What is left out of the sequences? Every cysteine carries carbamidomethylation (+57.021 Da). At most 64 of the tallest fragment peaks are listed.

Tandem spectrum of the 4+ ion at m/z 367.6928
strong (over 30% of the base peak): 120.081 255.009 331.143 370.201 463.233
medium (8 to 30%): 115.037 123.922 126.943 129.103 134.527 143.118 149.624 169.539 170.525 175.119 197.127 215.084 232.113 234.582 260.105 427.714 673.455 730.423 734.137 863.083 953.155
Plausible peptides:
- CVAVIADSRPHSR, 99%
Elemental formula: C60H102N22O19S; Precursor error: +0.6 ppm; Matched intensity: 46%; Backbone bonds with an ion: 6 of 12; Protein: 5,6-dihydroxyindole-2-carboxylic acid oxidase (Tyrp1, P07147); Residues: 65-77; Protein's organism: Mus musculus; Order not fixed by the main ion series: C1-V2, V4-I5, S8-S12
Fragment matches: y1 at 175.119 | a2 at 232.113 | b2 at 260.105 | b3 at 331.143 | y6^2 at 370.201 | y7^2 at 427.714 | y8^2 at 463.233

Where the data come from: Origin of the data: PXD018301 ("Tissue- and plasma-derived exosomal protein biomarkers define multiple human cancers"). Species listed for the study: Homo sapiens and Mus musculus. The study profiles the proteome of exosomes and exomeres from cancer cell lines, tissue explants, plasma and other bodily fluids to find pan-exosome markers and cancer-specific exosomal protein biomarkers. Sample conditions: strain: AsPC-1 (pancreatic cancer cell line); material: exosomes from cell culture supernatant; extract: sequential ultracentrifugation, tryptic digest. Protein digestion was performed with trypsin. MS2 fragmentation method: HCD.